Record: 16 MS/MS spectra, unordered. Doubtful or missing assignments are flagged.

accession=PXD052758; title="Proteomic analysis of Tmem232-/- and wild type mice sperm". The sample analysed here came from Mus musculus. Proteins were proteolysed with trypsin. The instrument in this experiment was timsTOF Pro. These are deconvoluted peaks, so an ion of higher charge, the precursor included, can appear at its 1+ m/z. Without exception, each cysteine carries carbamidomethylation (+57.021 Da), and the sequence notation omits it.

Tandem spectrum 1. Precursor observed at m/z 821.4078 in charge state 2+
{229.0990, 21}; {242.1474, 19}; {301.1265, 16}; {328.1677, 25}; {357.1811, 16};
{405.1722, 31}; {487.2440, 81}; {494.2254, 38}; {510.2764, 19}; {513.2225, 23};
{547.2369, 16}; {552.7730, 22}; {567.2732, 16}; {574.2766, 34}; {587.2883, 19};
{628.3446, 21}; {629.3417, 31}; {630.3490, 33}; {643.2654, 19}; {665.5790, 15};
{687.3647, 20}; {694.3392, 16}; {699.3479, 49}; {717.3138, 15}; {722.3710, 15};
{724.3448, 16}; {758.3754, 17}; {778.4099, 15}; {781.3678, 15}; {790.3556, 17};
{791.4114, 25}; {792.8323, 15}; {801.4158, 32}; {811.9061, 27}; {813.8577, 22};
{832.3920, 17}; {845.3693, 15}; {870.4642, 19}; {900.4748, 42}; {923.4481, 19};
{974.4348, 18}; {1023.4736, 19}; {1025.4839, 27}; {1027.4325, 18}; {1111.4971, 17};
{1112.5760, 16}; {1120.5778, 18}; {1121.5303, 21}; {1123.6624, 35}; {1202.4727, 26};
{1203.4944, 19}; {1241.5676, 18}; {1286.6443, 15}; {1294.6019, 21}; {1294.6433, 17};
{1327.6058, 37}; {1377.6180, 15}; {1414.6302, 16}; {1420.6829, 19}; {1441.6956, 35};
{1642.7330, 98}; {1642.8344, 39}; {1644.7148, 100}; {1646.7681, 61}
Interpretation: VTFSSGYVNLSPENK (0.99)
Modified residues: none | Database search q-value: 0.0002
Assignments: 487.2440 y(4), 574.2766 y(5), 687.3647 y(6), 801.4158 y(7), 900.4748 y(8), 1120.5778 y(10), 1294.6433 y(12), 1441.6956 y(13)

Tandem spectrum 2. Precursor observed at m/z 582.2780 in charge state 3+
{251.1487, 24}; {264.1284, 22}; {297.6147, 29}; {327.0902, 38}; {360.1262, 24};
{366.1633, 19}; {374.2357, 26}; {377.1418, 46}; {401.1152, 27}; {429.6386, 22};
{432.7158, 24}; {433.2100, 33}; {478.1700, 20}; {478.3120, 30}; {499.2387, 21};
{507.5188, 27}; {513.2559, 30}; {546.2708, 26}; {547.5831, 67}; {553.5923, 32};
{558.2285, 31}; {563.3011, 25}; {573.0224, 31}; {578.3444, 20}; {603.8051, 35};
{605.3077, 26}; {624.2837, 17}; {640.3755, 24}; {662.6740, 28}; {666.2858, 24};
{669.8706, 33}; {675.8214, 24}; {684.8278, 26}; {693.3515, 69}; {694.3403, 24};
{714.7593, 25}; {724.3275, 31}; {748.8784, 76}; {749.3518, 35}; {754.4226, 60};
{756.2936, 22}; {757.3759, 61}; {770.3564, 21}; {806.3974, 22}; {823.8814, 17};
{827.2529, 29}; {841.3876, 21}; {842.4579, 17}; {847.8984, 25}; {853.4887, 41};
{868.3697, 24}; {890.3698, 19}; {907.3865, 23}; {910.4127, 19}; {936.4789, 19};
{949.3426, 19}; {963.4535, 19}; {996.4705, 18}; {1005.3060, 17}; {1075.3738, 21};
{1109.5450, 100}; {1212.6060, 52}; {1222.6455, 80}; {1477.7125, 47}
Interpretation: ACQYLLHLCSSQHK (0.90)
Modified residues: only the fixed ones | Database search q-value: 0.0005 | Protein: Tyrosine-protein phosphatase non-receptor type 13 (Ptpn13, Q64512)
Assignments: 546.2708 y(9)-H2O^2+, 684.8278 y(11)-NH3^2+, 693.3515 y(11)^2+, 748.8784 y(12)-NH3^2+, 749.3518 b(6), 757.3759 y(12)^2+, 841.3876 y(7)-H2O, 996.4705 y(8), 1109.5450 y(9), 1222.6455 y(10)

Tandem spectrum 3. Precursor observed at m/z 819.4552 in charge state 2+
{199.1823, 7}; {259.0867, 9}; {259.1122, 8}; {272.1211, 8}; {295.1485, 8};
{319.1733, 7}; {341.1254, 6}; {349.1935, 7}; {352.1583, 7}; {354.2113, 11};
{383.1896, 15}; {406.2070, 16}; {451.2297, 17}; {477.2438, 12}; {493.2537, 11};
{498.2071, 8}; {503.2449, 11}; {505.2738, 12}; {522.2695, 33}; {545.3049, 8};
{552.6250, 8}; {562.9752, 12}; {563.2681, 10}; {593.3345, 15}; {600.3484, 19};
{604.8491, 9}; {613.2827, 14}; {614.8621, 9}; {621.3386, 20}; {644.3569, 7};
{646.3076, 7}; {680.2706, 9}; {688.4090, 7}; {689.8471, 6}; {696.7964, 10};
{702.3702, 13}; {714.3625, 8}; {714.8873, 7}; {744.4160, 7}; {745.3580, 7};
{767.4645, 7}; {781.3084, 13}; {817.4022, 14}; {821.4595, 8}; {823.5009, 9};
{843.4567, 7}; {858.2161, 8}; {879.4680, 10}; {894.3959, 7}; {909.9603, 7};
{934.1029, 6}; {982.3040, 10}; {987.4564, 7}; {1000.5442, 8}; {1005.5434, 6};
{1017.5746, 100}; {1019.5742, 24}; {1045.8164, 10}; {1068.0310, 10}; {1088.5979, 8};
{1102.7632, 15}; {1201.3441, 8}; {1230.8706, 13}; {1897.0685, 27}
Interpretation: GFFVAVPVAVTFLDR (0.90)
Modified residues: none | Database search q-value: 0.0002 | Protein: Mitochondrial inner membrane protease subunit 2 (Immp2l, Q8BPT6)
Assignments: 451.2297 b(4), 522.2695 b(5), 621.3386 b(6), 821.4595 y(7), 1000.5442 y(9)-NH3, 1017.5746 y(9), 1088.5979 b(11)

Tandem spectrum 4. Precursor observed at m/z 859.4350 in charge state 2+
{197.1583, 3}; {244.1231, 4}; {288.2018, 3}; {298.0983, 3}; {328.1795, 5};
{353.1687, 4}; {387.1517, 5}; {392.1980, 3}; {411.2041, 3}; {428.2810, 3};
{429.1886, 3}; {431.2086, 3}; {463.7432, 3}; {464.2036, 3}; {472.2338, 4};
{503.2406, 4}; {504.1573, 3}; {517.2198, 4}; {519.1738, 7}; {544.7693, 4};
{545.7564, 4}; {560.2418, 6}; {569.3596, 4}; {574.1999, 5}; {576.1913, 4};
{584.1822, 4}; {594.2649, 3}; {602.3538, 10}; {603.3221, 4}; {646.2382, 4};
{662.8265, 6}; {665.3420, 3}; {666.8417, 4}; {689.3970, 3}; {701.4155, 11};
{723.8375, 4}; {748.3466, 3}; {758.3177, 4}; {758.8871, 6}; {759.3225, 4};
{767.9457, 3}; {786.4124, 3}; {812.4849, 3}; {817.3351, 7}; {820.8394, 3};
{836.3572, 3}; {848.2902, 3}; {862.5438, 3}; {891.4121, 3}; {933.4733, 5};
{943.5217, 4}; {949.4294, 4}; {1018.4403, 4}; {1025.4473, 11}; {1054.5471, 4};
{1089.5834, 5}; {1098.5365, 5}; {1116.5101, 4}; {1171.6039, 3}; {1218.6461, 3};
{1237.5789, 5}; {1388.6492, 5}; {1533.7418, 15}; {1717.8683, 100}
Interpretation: AIADEEEMKVEVINK (0.90)
Modified residues: none | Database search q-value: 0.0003 | Protein: Dynein axonemal heavy chain 17 (Dnah17, Q69Z23)
Assignments: 602.3538 y(5), 665.3420 y(11)-H2O^2+, 701.4155 y(6), 758.3177 b(7), 812.4849 y(7)-NH3, 943.5217 y(8)-NH3, 1089.5834 y(9), 1116.5101 b(10), 1218.6461 y(10), 1533.7418 y(13), 1717.8683 p

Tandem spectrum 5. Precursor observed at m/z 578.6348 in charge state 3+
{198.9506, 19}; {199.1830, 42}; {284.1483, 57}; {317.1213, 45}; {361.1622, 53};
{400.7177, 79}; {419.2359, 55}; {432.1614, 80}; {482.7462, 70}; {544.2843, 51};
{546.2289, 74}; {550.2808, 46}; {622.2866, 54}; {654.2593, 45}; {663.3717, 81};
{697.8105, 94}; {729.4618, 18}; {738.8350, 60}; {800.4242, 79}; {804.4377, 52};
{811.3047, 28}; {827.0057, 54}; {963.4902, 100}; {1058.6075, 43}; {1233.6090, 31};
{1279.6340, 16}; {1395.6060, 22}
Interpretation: LLLDAMNYHLMPFR (0.90)
Modified residues: none | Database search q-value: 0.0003 | Protein: Kelch-like protein 14 (Klhl14, Q69ZK5)
Assignments: 199.1830 a(2), 400.7177 y(6)^2+, 419.2359 y(3), 550.2808 y(4), 663.3717 y(5), 697.8105 y(11)^2+, 800.4242 y(6), 963.4902 y(7)

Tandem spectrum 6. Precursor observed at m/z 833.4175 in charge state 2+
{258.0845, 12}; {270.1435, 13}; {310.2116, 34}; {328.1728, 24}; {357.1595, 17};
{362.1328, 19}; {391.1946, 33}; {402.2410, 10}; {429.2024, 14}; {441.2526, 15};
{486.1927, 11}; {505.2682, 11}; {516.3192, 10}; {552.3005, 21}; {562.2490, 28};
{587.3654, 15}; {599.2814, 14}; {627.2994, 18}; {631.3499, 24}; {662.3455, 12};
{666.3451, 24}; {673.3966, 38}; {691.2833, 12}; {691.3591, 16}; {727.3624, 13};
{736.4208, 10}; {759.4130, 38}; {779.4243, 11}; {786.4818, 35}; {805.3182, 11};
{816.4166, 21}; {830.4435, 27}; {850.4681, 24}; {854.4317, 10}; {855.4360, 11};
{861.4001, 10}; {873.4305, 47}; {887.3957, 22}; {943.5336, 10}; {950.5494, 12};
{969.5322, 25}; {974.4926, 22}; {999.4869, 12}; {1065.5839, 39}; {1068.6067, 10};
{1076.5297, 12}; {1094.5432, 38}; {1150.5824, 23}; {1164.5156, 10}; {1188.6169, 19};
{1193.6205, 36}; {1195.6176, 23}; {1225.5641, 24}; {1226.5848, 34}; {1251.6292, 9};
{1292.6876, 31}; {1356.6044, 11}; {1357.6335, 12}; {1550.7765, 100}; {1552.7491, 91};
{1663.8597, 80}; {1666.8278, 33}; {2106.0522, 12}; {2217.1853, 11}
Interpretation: LPVMMDEALNYLEK (0.99)
Modified residues: none | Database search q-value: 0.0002 | Protein: Dolichyl-phosphate beta-glucosyltransferase (Alg5, Q9DB25)
Assignments: 310.2116 b(3), 391.1946 int LNY, 441.2526 b(4), 552.3005 y(4), 666.3451 y(5), 779.4243 y(6), 850.4681 y(7), 887.3957 b(8), 1076.5297 y(9)-H2O, 1094.5432 y(9), 1225.5641 y(10), 1356.6044 y(11), 1552.7491 y(13)

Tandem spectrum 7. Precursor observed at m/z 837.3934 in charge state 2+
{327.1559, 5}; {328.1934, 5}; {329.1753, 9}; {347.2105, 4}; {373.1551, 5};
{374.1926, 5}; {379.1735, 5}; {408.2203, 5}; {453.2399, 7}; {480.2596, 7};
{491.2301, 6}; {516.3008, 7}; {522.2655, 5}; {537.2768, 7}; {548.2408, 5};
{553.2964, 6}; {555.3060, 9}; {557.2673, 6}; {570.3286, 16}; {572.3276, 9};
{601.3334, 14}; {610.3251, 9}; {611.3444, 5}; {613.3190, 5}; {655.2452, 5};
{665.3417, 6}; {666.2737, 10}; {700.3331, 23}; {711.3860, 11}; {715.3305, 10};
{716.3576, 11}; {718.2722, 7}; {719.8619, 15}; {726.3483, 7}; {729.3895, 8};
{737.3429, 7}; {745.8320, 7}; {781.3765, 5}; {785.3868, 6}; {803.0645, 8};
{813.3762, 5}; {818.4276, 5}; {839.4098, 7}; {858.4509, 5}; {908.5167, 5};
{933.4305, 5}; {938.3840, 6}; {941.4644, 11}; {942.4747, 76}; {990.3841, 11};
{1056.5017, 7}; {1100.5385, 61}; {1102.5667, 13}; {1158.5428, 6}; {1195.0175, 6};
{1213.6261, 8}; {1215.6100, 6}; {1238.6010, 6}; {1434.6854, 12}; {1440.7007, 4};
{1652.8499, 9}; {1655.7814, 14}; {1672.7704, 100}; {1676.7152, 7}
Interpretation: SISNNTEDIYFSQR (0.90)
Modified residues: none | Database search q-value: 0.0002 | Protein: Hydrocephalus-inducing protein (Hydin, Q80W93)
Assignments: 537.2768 y(4), 700.3331 y(5), 737.3429 y(12)^2+, 1158.5428 y(9)

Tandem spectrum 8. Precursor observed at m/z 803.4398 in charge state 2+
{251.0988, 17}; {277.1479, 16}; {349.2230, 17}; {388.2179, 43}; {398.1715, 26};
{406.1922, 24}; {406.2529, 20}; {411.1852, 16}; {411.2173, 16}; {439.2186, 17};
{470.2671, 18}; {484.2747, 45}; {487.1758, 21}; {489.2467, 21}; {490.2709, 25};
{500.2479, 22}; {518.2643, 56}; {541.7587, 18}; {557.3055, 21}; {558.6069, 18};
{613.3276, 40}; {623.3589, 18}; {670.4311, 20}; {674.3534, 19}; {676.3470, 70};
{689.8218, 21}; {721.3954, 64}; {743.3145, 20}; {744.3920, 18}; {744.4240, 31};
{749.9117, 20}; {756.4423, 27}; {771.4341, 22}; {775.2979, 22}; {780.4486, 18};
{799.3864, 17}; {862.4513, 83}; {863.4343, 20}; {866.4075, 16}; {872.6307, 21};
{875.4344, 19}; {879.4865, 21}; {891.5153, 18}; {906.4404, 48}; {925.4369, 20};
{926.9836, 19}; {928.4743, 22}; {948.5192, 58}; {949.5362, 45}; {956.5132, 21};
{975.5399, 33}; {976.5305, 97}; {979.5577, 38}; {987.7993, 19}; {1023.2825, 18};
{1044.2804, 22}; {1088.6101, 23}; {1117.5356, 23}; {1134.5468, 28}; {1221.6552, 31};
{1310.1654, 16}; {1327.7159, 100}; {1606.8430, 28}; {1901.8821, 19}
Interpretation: FIQELLSVISAEEK (0.90)
Modified residues: none | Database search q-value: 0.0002 | Protein: Zinc finger, MYND domain containing 12 (Zmynd12, A2BGJ5)
Assignments: 388.2179 y(7)^2+, 484.2747 int IQEL, 500.2479 b(4)-H2O, 518.2643 b(4), 613.3276 b(5)-H2O, 676.3470 y(6), 721.3954 y(13)-NH3^2+, 744.4240 b(6), 862.4513 y(8), 975.5399 y(9), 1088.6101 y(10), 1327.7159 y(12)-H2O

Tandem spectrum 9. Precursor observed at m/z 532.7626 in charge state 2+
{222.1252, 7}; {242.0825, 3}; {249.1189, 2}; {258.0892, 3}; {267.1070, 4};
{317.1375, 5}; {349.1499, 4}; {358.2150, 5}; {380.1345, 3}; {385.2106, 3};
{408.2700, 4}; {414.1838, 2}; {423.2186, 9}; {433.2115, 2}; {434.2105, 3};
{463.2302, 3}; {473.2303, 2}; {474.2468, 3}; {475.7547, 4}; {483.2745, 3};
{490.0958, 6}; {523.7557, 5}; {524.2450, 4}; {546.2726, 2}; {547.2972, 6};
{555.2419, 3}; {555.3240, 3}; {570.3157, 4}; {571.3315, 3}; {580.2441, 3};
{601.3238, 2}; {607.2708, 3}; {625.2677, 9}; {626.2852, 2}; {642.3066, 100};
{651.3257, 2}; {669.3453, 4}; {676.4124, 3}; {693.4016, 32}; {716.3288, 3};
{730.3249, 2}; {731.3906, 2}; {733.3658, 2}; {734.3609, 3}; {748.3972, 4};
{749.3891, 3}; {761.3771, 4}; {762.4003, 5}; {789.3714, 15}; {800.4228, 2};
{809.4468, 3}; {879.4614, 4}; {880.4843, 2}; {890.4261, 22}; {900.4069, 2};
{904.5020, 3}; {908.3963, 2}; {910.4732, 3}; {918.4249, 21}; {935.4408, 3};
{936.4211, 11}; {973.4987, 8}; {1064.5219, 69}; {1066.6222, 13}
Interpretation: CRPIDFEK (0.99)
Modified residues: only the fixed ones | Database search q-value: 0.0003
Assignments: 317.1375 b(2), 414.1838 b(3), 423.2186 y(3), 523.7557 p-H2O^2+, 524.2450 p-NH3^2+, 625.2677 b(5)-NH3, 642.3066 b(5), 651.3257 y(5), 748.3972 y(6), 761.3771 a(6), 789.3714 b(6), 900.4069 b(7)-H2O, 904.5020 y(7), 918.4249 b(7), 1064.5219 p

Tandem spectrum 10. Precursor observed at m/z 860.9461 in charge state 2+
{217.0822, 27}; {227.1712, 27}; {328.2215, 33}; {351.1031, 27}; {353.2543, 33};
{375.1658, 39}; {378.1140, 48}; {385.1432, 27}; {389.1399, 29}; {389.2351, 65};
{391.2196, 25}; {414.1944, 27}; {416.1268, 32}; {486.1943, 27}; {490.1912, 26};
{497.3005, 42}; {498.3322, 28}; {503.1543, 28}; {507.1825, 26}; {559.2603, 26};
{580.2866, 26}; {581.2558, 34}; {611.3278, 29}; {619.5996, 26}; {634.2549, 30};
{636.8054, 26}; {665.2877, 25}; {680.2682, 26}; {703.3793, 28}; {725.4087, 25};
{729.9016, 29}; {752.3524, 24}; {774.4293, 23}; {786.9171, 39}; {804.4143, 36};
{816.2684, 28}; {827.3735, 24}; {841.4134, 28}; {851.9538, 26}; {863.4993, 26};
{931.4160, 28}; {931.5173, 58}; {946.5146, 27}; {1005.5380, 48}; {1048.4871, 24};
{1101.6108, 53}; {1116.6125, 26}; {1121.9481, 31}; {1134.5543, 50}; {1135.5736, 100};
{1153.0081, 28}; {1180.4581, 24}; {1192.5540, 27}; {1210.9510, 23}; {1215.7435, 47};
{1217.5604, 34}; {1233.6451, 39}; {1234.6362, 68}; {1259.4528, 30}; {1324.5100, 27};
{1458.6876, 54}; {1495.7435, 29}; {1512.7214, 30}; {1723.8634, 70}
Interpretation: LLTCVEGMDLSLLEK (0.90)
Modified residues: only the fixed ones | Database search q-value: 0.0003 | Protein: CST complex subunit TEN1 (Ten1, Q9D7K2)
Assignments: 227.1712 b(2), 328.2215 b(3), 389.2351 y(3), 804.4143 y(14)^2+, 851.9538 p-H2O^2+, 1005.5380 y(9), 1134.5543 y(10), 1233.6451 y(11)

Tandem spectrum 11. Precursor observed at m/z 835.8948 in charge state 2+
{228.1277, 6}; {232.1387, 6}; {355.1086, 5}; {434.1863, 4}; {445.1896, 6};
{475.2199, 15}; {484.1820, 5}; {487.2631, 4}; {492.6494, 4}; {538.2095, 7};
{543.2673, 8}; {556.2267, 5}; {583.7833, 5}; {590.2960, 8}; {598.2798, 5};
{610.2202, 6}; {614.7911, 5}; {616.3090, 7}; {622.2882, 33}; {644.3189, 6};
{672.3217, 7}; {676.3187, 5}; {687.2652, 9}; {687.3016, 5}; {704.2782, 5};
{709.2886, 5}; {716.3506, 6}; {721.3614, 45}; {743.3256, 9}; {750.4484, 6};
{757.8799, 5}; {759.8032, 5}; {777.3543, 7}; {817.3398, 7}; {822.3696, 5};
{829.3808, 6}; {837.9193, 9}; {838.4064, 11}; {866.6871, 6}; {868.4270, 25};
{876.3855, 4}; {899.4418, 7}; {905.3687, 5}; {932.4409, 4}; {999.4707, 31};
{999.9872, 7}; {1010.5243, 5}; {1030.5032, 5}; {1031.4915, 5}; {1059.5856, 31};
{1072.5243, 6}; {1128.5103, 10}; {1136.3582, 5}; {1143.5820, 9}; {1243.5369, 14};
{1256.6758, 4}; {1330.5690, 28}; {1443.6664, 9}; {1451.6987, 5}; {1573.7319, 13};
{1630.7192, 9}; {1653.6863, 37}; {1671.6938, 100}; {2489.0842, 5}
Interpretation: VQLSDEMFVFQDGR (0.99)
Modified residues: none | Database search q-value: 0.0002 | Protein: Protein chibby homolog 2 (Cby2, Q32MG2)
Assignments: 232.1387 y(2), 445.1896 int LSDE, 475.2199 y(4), 543.2673 b(5), 622.2882 y(5), 644.3189 a(6), 672.3217 b(6), 721.3614 y(6), 777.3543 y(13)-H2O^2+, 868.4270 y(7), 999.4707 y(8), 1031.4915 b(9)-H2O, 1128.5103 y(9), 1243.5369 y(10), 1330.5690 y(11), 1443.6664 y(12)

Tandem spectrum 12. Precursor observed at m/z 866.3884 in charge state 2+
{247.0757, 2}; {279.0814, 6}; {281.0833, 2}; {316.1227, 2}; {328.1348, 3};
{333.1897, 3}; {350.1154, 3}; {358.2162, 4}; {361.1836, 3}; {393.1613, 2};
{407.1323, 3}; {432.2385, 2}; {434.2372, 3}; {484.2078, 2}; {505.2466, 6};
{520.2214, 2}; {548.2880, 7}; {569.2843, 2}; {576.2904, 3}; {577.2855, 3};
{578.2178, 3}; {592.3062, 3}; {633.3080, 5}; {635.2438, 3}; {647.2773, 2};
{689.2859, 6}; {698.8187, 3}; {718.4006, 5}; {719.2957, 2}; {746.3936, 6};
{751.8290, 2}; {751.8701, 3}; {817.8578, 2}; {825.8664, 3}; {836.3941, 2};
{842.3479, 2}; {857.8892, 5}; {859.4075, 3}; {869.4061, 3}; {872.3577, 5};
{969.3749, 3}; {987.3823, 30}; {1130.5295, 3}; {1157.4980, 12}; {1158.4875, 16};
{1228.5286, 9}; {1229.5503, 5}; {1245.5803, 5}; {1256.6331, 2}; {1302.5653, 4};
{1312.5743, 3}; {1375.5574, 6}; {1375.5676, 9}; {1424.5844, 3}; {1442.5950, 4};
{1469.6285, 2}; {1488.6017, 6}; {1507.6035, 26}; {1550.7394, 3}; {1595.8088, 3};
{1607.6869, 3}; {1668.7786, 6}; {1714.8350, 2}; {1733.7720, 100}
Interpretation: LLMM(ox)AGIDNCYTSAR (0.85); alternatively something unlisted (0.15)
Modified residues: oxidation on M4 | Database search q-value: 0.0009 | Protein: Small ribosomal subunit protein uS5 (Rps2, Q3TL20)
Assignments: 333.1897 y(3), 358.2162 b(3), 434.2372 y(4), 505.2466 b(4), 576.2904 b(5), 633.3080 b(6), 718.4006 a(7), 746.3936 b(7), 857.8892 p-NH3^2+, 969.3749 y(8)-NH3, 1469.6285 b(13)-NH3, 1488.6017 y(13)-NH3

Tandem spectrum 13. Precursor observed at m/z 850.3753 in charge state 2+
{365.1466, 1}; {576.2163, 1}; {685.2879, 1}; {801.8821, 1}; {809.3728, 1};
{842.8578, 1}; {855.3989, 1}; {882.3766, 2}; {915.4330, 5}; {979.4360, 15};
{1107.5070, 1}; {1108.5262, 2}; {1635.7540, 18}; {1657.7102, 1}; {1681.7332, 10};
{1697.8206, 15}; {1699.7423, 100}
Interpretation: ETCTTKPGETCM(ox)IR (0.60); alternatively something unlisted (0.40)
Assignments: 882.3766 y(7), 915.4330 y(8)-CH4SO, 979.4360 y(8), 1107.5070 y(9), 1699.7423 p

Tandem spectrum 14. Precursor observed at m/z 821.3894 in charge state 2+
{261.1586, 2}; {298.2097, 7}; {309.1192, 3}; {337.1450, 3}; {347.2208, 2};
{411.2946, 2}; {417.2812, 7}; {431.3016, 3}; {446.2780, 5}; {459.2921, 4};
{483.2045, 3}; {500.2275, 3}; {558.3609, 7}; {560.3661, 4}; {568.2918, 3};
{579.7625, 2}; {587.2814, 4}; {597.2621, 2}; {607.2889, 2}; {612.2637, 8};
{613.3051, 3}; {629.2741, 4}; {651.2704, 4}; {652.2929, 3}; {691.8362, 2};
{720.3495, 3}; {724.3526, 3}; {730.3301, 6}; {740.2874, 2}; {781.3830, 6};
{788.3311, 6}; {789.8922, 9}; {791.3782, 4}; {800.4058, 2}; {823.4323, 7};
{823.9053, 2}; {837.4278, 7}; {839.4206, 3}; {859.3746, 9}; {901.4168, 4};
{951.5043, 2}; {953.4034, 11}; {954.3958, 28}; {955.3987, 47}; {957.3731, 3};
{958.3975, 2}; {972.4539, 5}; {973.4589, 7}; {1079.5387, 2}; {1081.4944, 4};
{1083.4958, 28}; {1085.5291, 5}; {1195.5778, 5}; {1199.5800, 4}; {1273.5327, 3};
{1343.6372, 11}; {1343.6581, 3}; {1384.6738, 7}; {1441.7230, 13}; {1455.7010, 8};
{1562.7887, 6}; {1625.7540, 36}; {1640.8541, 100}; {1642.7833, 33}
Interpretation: GEAGQNLLETMAHDR (0.90)
Modified residues: none | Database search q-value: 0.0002 | Protein: E3 SUMO-protein ligase RanBP2 (Ranbp2, Q9ERU9)
Assignments: 612.2637 y(5)-NH3, 629.2741 y(5), 652.2929 b(7)-H2O, 730.3301 y(6), 859.3746 y(7), 972.4539 y(8), 1085.5291 y(9), 1199.5800 y(10), 1384.6738 y(12), 1455.7010 y(13)

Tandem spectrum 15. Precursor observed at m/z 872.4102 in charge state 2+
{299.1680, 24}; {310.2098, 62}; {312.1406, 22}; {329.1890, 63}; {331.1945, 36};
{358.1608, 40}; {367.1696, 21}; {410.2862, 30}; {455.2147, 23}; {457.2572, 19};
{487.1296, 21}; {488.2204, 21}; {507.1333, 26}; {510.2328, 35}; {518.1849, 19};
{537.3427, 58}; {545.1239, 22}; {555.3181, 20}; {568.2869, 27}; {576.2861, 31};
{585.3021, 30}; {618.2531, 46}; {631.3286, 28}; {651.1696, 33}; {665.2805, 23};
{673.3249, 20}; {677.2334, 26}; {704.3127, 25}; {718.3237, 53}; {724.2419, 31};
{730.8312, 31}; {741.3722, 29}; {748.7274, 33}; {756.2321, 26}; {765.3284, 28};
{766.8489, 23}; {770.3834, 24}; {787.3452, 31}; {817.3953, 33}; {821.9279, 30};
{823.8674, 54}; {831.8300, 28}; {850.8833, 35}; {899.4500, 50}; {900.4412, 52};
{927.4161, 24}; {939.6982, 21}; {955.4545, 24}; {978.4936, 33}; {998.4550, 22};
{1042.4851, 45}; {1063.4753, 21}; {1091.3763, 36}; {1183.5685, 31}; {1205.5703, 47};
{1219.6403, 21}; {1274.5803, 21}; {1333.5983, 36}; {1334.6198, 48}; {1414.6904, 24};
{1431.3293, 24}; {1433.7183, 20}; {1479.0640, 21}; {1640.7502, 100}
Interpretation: VPSWEDNVVCSQPAR (0.90)
Modified residues: only the fixed ones | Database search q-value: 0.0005 | Protein: Tax1-binding protein 1 homolog (Tax1bp1, Q3UKC1)
Assignments: 718.3237 y(6), 730.8312 y(12)^2+, 817.3953 y(7), 927.4161 b(8), 1274.5803 y(11)

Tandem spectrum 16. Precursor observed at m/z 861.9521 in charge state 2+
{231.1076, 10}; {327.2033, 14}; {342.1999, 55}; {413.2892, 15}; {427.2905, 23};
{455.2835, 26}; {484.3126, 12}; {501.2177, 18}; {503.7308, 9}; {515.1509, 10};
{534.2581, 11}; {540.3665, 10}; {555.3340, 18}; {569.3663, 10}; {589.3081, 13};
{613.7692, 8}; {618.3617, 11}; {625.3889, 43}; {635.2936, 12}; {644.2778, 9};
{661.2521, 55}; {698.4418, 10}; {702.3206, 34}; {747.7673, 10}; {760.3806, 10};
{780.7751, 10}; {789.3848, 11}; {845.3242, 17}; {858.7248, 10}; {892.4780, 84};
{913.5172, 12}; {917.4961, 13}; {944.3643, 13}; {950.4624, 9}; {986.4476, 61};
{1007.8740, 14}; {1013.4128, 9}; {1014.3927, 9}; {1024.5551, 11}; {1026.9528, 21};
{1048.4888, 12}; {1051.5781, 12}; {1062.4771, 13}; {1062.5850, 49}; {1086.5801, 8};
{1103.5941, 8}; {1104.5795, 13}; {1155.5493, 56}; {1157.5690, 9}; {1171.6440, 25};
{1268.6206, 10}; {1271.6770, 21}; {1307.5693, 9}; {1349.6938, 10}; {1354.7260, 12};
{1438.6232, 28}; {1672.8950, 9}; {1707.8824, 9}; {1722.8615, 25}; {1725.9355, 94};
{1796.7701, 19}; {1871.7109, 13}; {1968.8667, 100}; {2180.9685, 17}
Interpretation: ILDIIGLPGEEDWPR (0.90)
Modified residues: none | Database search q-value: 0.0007 | Protein: Cyclin-dependent kinase 6 (Cdk6, Q64261)
Assignments: 342.1999 b(3), 427.2905 a(4), 455.2835 b(4), 625.3889 b(6), 702.3206 y(5), 1155.5493 y(10), 1268.6206 y(11)